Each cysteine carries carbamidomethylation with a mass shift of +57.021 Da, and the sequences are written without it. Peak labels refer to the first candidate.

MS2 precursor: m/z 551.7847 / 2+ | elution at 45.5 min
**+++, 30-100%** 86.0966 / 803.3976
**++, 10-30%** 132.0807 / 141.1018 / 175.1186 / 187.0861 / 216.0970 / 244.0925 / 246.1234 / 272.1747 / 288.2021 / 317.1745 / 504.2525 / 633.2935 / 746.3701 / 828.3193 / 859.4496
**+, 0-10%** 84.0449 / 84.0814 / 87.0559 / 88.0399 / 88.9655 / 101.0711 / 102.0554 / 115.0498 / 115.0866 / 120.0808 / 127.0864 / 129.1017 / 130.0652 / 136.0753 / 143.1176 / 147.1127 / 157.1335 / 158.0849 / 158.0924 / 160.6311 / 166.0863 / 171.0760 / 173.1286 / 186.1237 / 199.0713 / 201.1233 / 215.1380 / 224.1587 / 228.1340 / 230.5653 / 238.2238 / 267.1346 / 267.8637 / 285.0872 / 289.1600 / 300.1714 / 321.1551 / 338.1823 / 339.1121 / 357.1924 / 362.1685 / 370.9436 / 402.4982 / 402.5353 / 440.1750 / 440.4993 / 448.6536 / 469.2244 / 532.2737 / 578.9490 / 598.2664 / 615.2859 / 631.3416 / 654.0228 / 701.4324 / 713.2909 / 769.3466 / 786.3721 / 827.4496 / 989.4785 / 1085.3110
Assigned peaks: {"y1 +R": 175.1186, "y2 +N": 289.1600, "y4 +SQ": 504.2525, "y5 +E": 633.2935, "y6 +I": 746.3701, "y7 +G": 803.3976, "y8 +W": 989.4785, "b2 +LW": 300.1714, "b3 +G": 357.1924, "y1-NH3": 158.0924, "y5-H2O": 615.2859, "y7-NH3": 786.3721, "a2": 272.1747, "int SQ": 216.0970, "E-H2O immonium": 84.0449, "L/I immonium": 86.0966, "N immonium": 87.0559, "Q immonium": 101.0711, "E immonium": 102.0554}
Hits:
* LWGIESQNR (prob. 99%)
Mods: none | Monoisotopic mass: 1101.5567 Da | Error: -1.7 ppm | Cleavages seen: 7 of 8 | From protein: SUMO-activating enzyme subunit 1 (G4VBY2) | Protein positions: 25-33 | Order not fixed by the main ion series: S6-Q7

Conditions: Organism(s): Schistosoma mansoni. The sample: material: esophageal fragment of adult worm; time: adult, 45 days after mouse infection. Protease used: trypsin. Data acquired on Q Exactive HF.